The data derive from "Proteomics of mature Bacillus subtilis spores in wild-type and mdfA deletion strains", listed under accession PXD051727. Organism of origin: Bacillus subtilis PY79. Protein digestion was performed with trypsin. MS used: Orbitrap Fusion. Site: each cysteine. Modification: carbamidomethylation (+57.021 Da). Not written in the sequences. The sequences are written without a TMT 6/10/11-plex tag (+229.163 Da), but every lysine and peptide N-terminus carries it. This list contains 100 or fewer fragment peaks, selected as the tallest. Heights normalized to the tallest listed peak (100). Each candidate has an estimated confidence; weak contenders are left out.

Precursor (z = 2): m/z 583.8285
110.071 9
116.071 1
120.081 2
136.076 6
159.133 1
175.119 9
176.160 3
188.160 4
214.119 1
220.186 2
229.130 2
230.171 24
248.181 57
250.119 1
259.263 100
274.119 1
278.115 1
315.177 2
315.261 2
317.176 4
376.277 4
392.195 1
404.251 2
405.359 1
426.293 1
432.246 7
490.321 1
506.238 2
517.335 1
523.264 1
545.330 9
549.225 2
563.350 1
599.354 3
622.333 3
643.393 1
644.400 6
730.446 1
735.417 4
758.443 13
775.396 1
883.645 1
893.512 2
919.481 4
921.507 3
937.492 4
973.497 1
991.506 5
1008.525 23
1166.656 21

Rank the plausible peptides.
W[Oxidation]LVNYAR, fairly high

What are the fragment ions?
immonium Y 136.076 | y1+ 175.119 | y2-NH3+ 229.130 | cleaved tag 230.171 | y3-NH3+ 392.195 | a1+ 404.251 | b1+ 432.246 | y4-NH3+ 506.238 | a2+ 517.335 | y4+ 523.264 | b2+ 545.330 | y5+ 622.333 | b3+ 644.400 | a4+ 730.446 | y6+ 735.417 | b4+ 758.443 | a5+ 893.512 | b5+ 921.507 | parent+ 1166.656

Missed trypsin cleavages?
No.